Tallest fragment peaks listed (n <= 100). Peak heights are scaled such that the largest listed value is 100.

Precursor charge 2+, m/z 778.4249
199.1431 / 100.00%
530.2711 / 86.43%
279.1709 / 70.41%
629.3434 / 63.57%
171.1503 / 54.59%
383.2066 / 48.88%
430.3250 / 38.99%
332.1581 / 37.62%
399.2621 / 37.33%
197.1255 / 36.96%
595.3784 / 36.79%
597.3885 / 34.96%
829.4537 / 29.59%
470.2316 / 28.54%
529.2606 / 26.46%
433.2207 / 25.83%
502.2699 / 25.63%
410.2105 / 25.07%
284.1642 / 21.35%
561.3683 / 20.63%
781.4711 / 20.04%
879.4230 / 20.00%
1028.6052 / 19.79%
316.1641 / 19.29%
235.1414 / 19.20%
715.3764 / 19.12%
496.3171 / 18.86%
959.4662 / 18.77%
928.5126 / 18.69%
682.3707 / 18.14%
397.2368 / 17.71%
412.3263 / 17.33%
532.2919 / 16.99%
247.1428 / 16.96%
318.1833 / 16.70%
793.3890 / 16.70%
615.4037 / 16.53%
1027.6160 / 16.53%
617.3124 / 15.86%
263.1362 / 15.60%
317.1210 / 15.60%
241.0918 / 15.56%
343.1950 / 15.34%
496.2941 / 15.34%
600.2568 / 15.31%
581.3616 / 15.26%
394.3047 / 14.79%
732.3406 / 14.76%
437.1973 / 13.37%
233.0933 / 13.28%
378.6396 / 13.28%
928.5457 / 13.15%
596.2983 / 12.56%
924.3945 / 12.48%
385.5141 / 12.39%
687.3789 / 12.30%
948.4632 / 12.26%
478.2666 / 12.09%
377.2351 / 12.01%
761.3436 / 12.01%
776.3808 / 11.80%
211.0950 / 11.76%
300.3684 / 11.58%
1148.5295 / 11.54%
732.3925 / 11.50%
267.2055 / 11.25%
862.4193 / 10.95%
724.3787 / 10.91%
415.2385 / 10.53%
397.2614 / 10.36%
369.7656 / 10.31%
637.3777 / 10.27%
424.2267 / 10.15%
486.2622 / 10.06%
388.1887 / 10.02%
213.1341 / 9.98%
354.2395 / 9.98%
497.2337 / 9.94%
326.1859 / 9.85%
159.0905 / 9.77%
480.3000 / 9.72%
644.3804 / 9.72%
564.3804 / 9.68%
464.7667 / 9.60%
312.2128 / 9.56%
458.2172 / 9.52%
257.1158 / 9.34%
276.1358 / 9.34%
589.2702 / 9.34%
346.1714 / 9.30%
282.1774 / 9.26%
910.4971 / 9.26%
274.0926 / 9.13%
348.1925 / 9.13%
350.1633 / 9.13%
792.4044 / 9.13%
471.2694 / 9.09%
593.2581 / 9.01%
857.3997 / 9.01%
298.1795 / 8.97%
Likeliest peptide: VVLSPVWFVYSLF - 99%
Modified residues: none
Chemical formula: C81H114N14O17
Theoretical neutral mass: 1554.8486 Da
Precursor mass error: -8.6 ppm
Bonds covered: 8 of 12
From protein: NADH-cytochrome b5 reductase 3 (Cyb5r3, P20070)
Location: 11-23
Termini: one end was not made by the enzyme
Residues the ladder does not order: L3-S4, Y10-S11, L12-F13
Assignments: y2 +LF = 279.1709, y4 +YS = 529.2606, b2 +VV = 199.1431, b4 +LS = 399.2621, b5 +P = 496.3171, b6 +V = 595.3784, b7 +W = 781.4711, b8 +F = 928.5126, b9 +V = 1027.6160, y3-H2O = 348.1925, a2 = 171.1503, LSP internal = 298.1795, PVW internal = 383.2066, FVY internal = 410.2105, VWF internal = 433.2207, VWFV internal = 532.2919, PVWFV internal = 629.3434, PVWFVY internal = 792.4044, immonium W = 159.0905

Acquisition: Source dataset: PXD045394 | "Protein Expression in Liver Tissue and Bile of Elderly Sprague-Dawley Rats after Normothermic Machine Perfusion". Source species: Rattus norvegicus. Sample conditions: strain: Sprague-Dawley; material: liver tissue. The protein sample was treated with trypsin for digestion. Source instrument: impact II.